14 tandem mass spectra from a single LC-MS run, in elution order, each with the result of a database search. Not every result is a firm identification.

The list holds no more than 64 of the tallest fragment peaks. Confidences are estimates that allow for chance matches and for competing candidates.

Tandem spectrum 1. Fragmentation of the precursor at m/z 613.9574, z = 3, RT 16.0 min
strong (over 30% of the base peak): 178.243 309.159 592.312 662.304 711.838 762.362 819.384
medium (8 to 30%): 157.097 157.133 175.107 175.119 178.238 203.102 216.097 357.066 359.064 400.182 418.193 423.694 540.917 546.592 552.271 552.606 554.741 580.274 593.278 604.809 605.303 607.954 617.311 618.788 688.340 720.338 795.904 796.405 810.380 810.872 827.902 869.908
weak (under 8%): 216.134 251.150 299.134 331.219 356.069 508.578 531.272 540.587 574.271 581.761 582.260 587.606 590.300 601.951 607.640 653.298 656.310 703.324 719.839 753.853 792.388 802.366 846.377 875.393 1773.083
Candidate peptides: {"TTNTVSKFDNN[Deamidated]GNRDR": "confident, 98%"}
Mods: deamidation on N11; Intensity explained: 63%; Stretches of unproven order: F8-D9, N10-N11, G12-D15
What each peak is:
ion	m/z
a2	175.107
y1	175.119
b2	203.102
int TN	216.097
int SK	216.134
b3-H2O	299.134
y5++	309.159
b4-H2O	400.182
b4	418.193
y7++	423.694
y13+++	508.578
y14+++	546.592
y9++	554.741
y15+++	580.274
p-H2O+++	607.954
y5	617.311
y10++	618.788
y11-H2O++	653.298
y11++	662.304
y12-NH3++	703.324
y12++	711.838
y13-NH3++	753.853
y13++	762.362
y14-H2O++	810.380
y14-NH3++	810.872
y14++	819.384
y7	846.377
y15++	869.908

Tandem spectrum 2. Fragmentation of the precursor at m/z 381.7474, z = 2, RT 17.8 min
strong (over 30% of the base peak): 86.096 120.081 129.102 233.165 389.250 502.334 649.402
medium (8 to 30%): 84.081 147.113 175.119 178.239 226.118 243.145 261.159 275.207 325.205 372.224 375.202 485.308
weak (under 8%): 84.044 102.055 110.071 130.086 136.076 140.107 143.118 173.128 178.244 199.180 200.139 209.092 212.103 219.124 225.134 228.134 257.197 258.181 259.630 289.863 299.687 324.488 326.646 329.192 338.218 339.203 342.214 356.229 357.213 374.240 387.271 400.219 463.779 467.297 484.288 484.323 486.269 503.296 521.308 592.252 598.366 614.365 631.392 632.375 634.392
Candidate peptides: no confident match

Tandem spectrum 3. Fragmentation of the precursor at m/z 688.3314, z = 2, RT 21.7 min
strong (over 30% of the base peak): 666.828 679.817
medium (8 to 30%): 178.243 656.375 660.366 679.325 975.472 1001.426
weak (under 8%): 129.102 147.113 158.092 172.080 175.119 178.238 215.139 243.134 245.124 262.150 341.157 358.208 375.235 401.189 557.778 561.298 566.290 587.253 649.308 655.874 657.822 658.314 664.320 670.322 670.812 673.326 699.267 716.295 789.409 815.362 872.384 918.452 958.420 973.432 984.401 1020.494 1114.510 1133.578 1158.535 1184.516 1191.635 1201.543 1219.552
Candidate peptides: {"[Carbamyl]-GGSRGEEVGELSR": "leaning, 75%"}
What each peak is:
ion	m/z
y1-NH3	158.092
y1	175.119
int EL-CO	215.139
int EL	243.134
y2-NH3	245.124
y2	262.150
y3-NH3	358.208
y3	375.235
b4	401.189
y10-NH3++	557.778
y5	561.298
y10++	566.290
b6	587.253
y6	660.366
p-H2O++	679.325
p-NH3++	679.817
b7-NH3	699.267
b7	716.295
y7	789.409
b8	815.362
b9	872.384
y8	918.452
a10	973.432
y9	975.472
b10-NH3	984.401
b10	1001.426
b11	1114.510
b12-NH3	1184.516
b12	1201.543

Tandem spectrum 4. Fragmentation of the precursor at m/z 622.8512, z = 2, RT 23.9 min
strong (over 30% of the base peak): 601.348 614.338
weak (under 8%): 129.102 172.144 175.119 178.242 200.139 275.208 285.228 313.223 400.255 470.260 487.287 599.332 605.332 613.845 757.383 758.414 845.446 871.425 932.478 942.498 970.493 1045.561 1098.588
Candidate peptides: {"[Carbamyl]-LRSEIDNVKK": "doubtful, 30%"}
What each peak is:
ion	m/z
a1	129.102
y2	275.208
p-H2O++	613.845
p-NH3++	614.338
b6	757.383
b7	871.425
a8	942.498
b8	970.493
b9	1098.588

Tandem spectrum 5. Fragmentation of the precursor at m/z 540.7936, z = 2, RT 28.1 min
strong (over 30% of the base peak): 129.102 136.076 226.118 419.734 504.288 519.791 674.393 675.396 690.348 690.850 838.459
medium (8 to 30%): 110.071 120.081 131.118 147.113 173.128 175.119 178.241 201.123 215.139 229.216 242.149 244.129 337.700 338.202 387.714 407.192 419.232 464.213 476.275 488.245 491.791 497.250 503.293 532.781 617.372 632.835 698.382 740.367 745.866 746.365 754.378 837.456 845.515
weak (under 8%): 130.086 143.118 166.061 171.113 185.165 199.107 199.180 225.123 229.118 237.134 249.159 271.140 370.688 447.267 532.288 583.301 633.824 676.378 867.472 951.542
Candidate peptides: {"[Carbamyl]-SLYGLGGSKR": "fairly confident, 90%"}
Mods: carbamylation on the N-terminus; Intensity explained: 31%; Stretches of unproven order: S1-L2, G7-K9
What each peak is:
ion	m/z
Imm-Y	136.076
y1	175.119
b2-H2O	226.118
b2	244.129
y7++	337.700
b3	407.192
y8++	419.232
y4	447.267
b4	464.213
y5	504.288
y6	617.372
y7	674.393
y8	837.456

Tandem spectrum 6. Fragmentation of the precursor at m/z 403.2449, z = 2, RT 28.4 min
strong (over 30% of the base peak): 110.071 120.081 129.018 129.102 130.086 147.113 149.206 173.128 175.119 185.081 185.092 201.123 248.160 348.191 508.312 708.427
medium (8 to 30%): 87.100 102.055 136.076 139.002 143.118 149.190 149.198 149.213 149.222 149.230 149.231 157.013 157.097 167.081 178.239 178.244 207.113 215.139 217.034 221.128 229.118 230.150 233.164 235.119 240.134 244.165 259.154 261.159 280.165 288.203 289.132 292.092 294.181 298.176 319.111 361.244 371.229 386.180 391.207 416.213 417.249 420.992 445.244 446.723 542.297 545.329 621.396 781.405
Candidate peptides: {"PSIFITK": "confident, 99%"}
Mods: none; Intensity explained: 46%; Stretches of unproven order: none
What each peak is:
ion	m/z
Imm-F	120.081
y1-H2O	129.102
y1-NH3	130.086
y1	147.113
a2	157.097
b2-H2O	167.081
b2	185.092
y2-H2O	230.150
y2	248.160
b3-H2O	280.165
b3	298.176
int SIF	348.191
y3	361.244
a4	417.249
b4	445.244
y4	508.312
y5	621.396
y6	708.427

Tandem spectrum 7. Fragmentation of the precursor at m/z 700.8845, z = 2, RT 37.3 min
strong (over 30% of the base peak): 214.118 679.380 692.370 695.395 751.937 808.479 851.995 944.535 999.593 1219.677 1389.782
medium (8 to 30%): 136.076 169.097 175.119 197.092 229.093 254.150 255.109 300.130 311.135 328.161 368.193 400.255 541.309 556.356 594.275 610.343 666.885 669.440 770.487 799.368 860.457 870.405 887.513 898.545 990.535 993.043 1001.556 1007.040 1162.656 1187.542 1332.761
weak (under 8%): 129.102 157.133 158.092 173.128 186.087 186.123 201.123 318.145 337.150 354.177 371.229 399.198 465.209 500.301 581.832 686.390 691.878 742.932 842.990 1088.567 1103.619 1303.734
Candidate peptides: not identified

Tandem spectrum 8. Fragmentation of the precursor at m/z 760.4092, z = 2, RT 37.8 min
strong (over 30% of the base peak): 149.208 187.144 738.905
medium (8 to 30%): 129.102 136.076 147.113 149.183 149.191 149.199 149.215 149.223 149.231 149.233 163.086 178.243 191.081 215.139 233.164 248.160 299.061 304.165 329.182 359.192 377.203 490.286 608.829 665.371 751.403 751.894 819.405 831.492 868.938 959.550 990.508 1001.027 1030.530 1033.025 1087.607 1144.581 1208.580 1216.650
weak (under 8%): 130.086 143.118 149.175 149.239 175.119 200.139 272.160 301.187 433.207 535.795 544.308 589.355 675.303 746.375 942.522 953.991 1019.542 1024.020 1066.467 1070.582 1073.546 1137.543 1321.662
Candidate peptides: {"[Carbamyl]-FLEQQNKVLETK": "fairly confident, 85%"}
Mods: carbamylation on the N-terminus; Intensity explained: 35%; Stretches of unproven order: N6-K7
What each peak is:
ion	m/z
y1-H2O	129.102
y1-NH3	130.086
y1	147.113
a1	163.086
b1	191.081
y2	248.160
b2	304.165
y3-H2O	359.192
y3	377.203
b3	433.207
y4	490.286
y9-NH3++	535.795
y9++	544.308
y5	589.355
y10++	608.829
y11++	665.371
p-H2O++	751.403
p-NH3++	751.894
y7	831.492
y8-NH3	942.522
y8	959.550
b8	1030.530
y9-NH3	1070.582
y9	1087.607
y10	1216.650

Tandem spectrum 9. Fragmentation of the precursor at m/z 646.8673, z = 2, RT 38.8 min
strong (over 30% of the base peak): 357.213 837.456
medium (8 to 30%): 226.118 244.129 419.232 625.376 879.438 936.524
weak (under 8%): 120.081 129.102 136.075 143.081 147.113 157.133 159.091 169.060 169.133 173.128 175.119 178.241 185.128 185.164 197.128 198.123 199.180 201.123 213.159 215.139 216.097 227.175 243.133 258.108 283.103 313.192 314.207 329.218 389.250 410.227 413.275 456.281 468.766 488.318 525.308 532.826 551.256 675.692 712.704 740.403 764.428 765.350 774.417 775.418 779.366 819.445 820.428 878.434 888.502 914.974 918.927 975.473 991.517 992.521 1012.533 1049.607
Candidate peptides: {"[Carbamyl]-SLLVPDHVITR": "fairly confident, 85%"}
Mods: carbamylation on the N-terminus; Intensity explained: 77%; Stretches of unproven order: S1-L2, I9-T10
What each peak is:
ion	m/z
int VP-CO	169.133
y1	175.119
int LV-CO	185.164
int VP	197.128
int LL-CO	199.180
int LV	213.159
int IT	215.139
b2-H2O	226.118
int LL	227.175
b2	244.129
y5++	313.192
int VIT	314.207
a3	329.218
b3	357.213
y3	389.250
y7-H2O++	410.227
y7++	419.232
b4	456.281
y8++	468.766
y4	488.318
y9++	525.308
y5	625.376
y6	740.403
y7-H2O	819.445
y7-NH3	820.428
y7	837.456
y8	936.524
y9	1049.607

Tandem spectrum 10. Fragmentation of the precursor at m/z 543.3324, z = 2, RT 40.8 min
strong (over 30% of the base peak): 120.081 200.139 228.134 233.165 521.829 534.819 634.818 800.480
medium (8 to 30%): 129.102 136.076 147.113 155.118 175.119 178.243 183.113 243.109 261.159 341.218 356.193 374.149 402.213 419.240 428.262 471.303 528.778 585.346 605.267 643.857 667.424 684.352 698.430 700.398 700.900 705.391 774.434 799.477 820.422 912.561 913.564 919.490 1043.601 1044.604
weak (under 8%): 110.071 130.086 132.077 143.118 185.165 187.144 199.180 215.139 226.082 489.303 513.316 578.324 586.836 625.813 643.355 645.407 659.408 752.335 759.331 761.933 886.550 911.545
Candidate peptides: {"[Carbamyl]-RQILLPFR": "doubtful, 25%"}
What each peak is:
ion	m/z
Imm-F	120.081
y1	175.119
y3-NH3	402.213
y3	419.240
p-NH3++	534.819
y5	645.407
b5	667.424
y7	886.550
b7	911.545

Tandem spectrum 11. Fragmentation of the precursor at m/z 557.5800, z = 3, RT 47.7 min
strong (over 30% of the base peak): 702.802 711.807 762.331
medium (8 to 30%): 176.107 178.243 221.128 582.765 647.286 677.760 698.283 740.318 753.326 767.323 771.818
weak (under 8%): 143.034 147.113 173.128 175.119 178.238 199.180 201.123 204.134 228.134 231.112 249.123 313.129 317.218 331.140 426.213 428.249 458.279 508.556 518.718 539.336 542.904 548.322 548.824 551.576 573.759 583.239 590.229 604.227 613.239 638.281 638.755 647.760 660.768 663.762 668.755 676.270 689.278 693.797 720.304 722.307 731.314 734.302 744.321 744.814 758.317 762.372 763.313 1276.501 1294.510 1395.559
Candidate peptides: {"FTEEYQLFEELGK + a calcium ion in place of two protons (+37.947 Da) (site open)": "fairly confident, 90%"}
What each peak is:
ion	m/z
y1	147.113
y2	204.134
a2	221.128
b2-H2O	231.112
b2	249.123
y3	317.218
y4-H2O	428.249
y12+++	508.556
p-H2O+++	551.576
y9-H2O++	573.759
y9++	582.765
y10-H2O++	638.281
y10++	647.286
y11-H2O++	702.802
y11++	711.807
y12-H2O++	753.326
y12++	762.331

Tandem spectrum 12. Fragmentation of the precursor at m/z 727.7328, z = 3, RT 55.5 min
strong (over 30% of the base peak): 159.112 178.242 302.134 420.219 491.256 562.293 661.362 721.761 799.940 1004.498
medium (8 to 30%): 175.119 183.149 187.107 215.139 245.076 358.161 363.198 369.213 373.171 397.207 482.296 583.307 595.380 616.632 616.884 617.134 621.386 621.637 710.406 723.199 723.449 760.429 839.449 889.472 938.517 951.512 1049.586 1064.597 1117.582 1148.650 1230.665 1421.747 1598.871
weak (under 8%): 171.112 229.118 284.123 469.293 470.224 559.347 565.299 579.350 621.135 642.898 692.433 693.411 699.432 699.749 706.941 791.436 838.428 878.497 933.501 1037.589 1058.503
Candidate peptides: {"SVDAPLPGTLLLDEVVAAGSTR": "confident, 99%"}
Mods: none; Intensity explained: 69%; Stretches of unproven order: S1-V2, P7-T9, S20-T21
What each peak is:
ion	m/z
a2	159.112
int VA	171.112
y1	175.119
b2	187.107
int TL	215.139
int LD	229.118
int DE	245.076
b3-H2O	284.123
b3	302.134
int LDE	358.161
y3	363.198
int LPGT	369.213
b4	373.171
int DAPL	397.207
y4	420.219
b5	470.224
int PGTLL	482.296
y5	491.256
y6	562.293
b6-H2O	565.299
int PLPGTL	579.350
b6	583.307
int PGTLLL	595.380
y7	661.362
y8	760.429
y16++	799.940
b9	838.428
y9	889.472
b10-H2O	933.501
b10	951.512
y10	1004.498
b11	1064.597
y11	1117.582
y12	1230.665
b14	1421.747
y16	1598.871

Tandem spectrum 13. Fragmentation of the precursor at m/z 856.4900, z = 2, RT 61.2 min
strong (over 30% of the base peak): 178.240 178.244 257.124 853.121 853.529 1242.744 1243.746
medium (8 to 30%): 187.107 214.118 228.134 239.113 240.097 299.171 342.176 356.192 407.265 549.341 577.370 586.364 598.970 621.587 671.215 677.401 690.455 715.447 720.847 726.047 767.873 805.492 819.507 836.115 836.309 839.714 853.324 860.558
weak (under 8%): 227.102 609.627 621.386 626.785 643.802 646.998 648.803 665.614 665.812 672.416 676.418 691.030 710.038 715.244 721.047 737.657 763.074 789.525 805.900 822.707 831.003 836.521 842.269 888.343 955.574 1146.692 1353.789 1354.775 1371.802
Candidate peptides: {"[Carbamyl]-AVQQPDGLAVLGIFLK": "tentative, 40%"}
What each peak is:
ion	m/z
b2	214.118
b3	342.176
y3	407.265
y5	577.370
y6	690.455
y7	789.525
y8	860.558
y12	1242.744

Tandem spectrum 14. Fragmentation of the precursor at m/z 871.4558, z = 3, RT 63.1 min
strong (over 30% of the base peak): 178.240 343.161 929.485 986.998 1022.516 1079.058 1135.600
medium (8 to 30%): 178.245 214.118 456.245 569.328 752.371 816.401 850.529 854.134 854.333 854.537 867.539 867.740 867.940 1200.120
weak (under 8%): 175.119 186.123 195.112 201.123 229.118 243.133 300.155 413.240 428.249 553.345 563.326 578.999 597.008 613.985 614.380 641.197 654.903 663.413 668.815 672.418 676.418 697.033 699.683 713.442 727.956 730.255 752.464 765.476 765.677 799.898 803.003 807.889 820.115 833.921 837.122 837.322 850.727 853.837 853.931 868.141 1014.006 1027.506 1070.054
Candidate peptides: {"[Carbamyl]-AVEILADIIQNSTLGEAEIERER": "doubtful, 35%"}
What each peak is:
ion	m/z
y1	175.119
a2	186.123
int VE-CO	201.123
b2	214.118
int VE	229.118
int EI	243.133
int LAD	300.155
b3	343.161
int ILAD	413.240
a4	428.249
b4	456.245
b5	569.328
y13++	752.371
y14-NH3++	807.889
y14++	816.401
y16++	929.485
y17++	986.998
y18-NH3++	1014.006
y18++	1022.516
y19-H2O++	1070.054
y19++	1079.058
y20++	1135.600
y21++	1200.120

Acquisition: The sample material stems from Homo sapiens. Experimental condition: material: post mortem brain cortex. Proteolysis: trypsin. For these measurements the instrument was Orbitrap Fusion Lumos and fragmentation was done by HCD.